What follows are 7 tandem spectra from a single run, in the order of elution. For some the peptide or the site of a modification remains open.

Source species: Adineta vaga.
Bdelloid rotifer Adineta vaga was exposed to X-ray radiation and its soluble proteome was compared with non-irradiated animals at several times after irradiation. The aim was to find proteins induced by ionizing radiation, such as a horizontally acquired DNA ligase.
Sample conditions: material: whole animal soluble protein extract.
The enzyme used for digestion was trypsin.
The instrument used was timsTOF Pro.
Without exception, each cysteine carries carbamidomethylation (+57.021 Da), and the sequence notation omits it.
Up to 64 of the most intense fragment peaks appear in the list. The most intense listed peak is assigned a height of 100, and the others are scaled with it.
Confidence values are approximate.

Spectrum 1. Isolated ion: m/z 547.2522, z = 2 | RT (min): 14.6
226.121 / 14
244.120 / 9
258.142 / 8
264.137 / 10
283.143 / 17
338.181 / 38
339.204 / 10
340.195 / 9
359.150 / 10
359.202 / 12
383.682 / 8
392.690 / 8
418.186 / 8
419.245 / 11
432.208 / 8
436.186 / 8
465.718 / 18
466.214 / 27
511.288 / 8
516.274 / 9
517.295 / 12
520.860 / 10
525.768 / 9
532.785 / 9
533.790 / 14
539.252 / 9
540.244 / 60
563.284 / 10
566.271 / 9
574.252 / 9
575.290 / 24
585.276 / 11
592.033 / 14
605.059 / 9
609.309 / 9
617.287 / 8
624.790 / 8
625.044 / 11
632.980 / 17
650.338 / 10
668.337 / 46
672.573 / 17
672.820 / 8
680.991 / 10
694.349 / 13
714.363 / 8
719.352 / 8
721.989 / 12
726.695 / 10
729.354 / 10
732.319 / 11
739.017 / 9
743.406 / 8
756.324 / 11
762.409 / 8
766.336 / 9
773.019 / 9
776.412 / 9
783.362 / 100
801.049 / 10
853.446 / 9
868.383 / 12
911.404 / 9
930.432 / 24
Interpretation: YFDKSDYR
Reliability: 90%
Modifications: none; Elemental formula: C50H68N12O16; Theoretical neutral mass: 1092.4876 Da; Share of listed intensity explained: 38%; Order not shown by the fragments: S5-D6, Y7-R8
Labelled peaks: 338.181 is y2 +YR, 540.244 is y4 +SD, 668.337 is y5 +K, 783.362 is y6 +D, 930.432 is y7 +F, 465.718 is y7++, 756.324 is b6, 436.186 is y3-NH3, 650.338 is y5-H2O, 766.336 is y6-NH3, 283.143 is a2

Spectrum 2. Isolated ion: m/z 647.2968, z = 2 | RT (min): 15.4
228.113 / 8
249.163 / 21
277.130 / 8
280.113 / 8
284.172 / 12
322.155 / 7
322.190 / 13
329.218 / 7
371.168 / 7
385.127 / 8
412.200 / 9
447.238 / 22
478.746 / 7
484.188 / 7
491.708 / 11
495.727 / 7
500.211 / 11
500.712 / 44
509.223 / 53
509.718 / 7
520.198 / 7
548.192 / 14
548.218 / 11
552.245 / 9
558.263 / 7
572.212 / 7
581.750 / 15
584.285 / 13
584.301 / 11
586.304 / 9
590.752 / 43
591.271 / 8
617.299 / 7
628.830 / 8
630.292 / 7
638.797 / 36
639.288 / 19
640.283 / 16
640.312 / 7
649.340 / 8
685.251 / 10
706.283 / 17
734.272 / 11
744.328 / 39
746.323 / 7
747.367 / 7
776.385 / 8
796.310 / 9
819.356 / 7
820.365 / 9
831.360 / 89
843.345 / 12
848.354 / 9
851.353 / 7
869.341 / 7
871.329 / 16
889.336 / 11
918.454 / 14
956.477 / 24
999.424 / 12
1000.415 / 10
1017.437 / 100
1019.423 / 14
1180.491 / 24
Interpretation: LYWSCHYHK
Reliability: 99%
Modifications: only the fixed ones; Elemental formula: C61H80N16O14S; Theoretical neutral mass: 1292.5761 Da; Share of listed intensity explained: 52%; Order not shown by the fragments: H8-K9
Labelled peaks: 284.172 is y2 +HK, 447.238 is y3 +Y, 584.301 is y4 +H, 744.328 is y5 +C, 831.360 is y6 +S, 1017.437 is y7 +W, 509.223 is y7++, 1180.491 is y8 +Y, 590.752 is y8++, 999.424 is y7-H2O, 1000.415 is y7-NH3, 500.211 is y7-H2O++, 500.712 is y7-NH3++, 581.750 is y8-H2O++, 249.163 is a2, 385.127 is int(SCH), 548.192 is int(SCHY)

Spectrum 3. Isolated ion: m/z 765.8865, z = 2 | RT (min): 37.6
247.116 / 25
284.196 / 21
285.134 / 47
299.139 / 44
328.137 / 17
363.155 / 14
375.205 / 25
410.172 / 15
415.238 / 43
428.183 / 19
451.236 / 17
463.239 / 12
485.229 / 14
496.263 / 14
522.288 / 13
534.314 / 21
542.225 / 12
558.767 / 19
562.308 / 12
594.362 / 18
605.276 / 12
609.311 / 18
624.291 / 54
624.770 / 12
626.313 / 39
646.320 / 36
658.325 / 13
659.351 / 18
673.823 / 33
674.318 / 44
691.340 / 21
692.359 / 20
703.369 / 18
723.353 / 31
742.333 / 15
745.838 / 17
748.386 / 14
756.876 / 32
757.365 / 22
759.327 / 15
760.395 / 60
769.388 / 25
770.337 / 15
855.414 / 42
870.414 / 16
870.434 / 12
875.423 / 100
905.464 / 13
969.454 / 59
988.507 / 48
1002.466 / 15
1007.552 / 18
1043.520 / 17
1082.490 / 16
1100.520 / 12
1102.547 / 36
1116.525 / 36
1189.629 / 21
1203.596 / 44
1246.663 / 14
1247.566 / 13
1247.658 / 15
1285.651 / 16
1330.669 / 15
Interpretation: no confident match

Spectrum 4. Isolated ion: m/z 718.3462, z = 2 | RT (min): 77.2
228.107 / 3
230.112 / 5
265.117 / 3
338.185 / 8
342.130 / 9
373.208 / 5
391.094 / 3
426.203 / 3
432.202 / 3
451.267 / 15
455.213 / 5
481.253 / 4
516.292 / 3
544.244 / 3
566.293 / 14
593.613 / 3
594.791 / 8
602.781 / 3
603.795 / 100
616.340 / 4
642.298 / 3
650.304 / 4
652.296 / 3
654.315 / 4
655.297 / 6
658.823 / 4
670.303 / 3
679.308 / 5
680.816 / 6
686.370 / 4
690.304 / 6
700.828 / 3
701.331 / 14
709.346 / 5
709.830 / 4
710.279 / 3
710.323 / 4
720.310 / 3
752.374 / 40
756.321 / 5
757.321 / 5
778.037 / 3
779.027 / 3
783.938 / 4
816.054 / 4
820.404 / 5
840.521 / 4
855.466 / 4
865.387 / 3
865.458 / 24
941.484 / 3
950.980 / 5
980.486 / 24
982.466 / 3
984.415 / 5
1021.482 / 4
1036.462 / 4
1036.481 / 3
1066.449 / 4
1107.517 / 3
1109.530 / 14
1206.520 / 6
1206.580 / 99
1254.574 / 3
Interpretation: unidentified

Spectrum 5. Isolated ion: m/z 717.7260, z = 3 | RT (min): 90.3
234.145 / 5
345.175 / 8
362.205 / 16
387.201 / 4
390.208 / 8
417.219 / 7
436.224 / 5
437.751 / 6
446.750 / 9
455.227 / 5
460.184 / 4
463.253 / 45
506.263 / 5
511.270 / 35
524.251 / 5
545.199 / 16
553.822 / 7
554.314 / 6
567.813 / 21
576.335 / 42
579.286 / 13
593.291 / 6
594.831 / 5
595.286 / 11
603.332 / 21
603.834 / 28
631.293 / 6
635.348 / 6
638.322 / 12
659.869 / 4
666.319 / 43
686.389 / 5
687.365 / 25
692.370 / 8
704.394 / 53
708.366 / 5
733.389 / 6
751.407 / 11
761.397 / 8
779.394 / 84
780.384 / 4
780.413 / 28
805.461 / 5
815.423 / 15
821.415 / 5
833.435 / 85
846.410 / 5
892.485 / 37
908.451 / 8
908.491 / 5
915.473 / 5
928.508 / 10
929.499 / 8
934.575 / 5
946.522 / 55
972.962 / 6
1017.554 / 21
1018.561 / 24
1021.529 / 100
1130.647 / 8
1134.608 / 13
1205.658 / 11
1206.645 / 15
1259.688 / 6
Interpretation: no peptide assigned

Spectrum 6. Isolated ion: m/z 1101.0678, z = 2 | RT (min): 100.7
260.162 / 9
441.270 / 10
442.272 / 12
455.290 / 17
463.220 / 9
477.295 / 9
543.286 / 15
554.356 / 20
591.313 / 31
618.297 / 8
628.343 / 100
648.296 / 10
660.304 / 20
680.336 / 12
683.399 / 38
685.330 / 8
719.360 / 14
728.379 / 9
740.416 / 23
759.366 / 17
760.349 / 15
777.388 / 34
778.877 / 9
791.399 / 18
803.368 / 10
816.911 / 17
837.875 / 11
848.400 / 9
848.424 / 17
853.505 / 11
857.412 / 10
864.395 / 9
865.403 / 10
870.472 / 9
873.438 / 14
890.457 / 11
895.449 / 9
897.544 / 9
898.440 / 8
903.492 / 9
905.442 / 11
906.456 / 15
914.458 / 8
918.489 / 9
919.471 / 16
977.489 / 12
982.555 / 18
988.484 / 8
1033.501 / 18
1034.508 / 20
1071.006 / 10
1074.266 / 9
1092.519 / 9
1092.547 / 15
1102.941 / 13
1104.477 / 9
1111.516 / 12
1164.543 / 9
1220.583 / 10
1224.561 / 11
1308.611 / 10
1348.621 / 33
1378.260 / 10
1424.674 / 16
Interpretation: unassigned

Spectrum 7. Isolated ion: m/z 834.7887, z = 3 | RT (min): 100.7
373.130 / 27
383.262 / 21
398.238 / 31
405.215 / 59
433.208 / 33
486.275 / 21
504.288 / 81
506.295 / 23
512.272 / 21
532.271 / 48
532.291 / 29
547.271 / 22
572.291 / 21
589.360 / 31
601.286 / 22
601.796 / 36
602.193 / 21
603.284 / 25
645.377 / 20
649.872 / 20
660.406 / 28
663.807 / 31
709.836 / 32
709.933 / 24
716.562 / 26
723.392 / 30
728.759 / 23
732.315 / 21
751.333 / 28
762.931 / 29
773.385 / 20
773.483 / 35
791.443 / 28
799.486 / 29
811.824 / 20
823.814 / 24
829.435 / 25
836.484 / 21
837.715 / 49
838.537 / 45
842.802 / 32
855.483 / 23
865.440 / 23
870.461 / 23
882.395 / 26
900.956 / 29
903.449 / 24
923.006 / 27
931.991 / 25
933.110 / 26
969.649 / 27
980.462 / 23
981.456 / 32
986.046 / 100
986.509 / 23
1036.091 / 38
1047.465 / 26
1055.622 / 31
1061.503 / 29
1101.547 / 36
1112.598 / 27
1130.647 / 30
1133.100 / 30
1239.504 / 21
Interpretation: unknown